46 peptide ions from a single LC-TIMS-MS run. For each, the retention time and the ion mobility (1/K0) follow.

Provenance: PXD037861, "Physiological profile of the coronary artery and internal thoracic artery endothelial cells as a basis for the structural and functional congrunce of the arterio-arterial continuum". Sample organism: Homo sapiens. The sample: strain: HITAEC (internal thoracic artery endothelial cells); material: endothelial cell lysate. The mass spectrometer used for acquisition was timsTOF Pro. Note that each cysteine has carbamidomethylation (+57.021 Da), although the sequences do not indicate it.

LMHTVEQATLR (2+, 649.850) RT 13.7 min; 1/K0 = 0.966
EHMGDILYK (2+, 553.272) RT 15.7 min; 1/K0 = 0.900
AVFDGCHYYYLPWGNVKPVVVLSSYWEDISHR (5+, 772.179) RT 45.8 min; 1/K0 = 1.043
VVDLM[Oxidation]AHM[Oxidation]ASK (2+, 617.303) RT 9.4 min; 1/K0 = 0.953
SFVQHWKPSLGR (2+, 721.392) RT 18.4 min; 1/K0 = 1.038
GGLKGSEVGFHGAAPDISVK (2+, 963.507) RT 19.7 min; 1/K0 = 1.172
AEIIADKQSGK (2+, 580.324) RT 7.8 min; 1/K0 = 0.920
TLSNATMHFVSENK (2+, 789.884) RT 17.9 min; 1/K0 = 1.101
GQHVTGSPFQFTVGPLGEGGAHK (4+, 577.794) RT 26.9 min; 1/K0 = 0.905
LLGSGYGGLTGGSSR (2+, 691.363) RT 19.6 min; 1/K0 = 0.995
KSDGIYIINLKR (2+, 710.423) RT 20.5 min; 1/K0 = 1.051
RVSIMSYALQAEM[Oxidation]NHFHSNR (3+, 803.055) RT 42.3 min; 1/K0 = 1.030
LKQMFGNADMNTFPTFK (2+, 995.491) RT 29.9 min; 1/K0 = 1.185
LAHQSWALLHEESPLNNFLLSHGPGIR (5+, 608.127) RT 35.1 min; 1/K0 = 0.930
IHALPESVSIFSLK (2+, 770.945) RT 31.5 min; 1/K0 = 1.113
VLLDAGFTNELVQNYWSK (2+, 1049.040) RT 40.3 min; 1/K0 = 1.236
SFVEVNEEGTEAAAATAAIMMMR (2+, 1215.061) RT 42.6 min; 1/K0 = 1.273
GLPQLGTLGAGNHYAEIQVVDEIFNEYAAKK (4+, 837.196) RT 44.0 min; 1/K0 = 1.049
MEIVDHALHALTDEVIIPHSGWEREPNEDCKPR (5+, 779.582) RT 34.4 min; 1/K0 = 1.016
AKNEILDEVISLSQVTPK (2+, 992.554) RT 37.9 min; 1/K0 = 1.190
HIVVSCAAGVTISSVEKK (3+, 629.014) RT 19.2 min; 1/K0 = 0.976
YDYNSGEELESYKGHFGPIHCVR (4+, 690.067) RT 22.7 min; 1/K0 = 0.976
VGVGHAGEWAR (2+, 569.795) RT 12.0 min; 1/K0 = 0.923
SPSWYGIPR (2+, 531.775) RT 23.5 min; 1/K0 = 0.860
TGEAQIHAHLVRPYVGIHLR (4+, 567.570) RT 20.4 min; 1/K0 = 0.895
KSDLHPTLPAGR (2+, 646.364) RT 11.1 min; 1/K0 = 0.973
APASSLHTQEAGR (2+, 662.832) RT 7.6 min; 1/K0 = 0.961
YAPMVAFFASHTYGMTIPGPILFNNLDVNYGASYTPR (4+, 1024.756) RT 46.8 min; 1/K0 = 1.232
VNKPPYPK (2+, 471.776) RT 8.4 min; 1/K0 = 0.863
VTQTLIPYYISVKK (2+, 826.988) RT 27.7 min; 1/K0 = 1.148
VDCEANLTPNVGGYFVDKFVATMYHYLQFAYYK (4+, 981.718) RT 47.2 min; 1/K0 = 1.175
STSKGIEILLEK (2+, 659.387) RT 41.2 min; 1/K0 = 0.973
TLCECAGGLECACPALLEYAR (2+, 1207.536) RT 32.8 min; 1/K0 = 1.268
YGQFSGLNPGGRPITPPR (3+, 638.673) RT 22.3 min; 1/K0 = 0.953
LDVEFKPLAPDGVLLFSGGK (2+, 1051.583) RT 38.9 min; 1/K0 = 1.249
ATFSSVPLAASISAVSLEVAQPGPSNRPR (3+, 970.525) RT 38.2 min; 1/K0 = 1.210
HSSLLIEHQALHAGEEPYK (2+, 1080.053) RT 45.0 min; 1/K0 = 1.218
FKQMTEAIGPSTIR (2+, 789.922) RT 19.3 min; 1/K0 = 1.079
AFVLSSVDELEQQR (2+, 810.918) RT 29.9 min; 1/K0 = 1.070
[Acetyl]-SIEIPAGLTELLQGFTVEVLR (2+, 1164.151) RT 48.2 min; 1/K0 = 1.272
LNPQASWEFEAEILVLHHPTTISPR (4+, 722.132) RT 39.0 min; 1/K0 = 0.987
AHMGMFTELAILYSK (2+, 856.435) RT 37.1 min; 1/K0 = 1.126
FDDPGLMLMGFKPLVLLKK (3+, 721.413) RT 42.1 min; 1/K0 = 0.984
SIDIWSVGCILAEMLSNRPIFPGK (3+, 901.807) RT 47.4 min; 1/K0 = 1.119
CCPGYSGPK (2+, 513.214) RT 8.7 min; 1/K0 = 0.866
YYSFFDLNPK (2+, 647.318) RT 32.8 min; 1/K0 = 0.975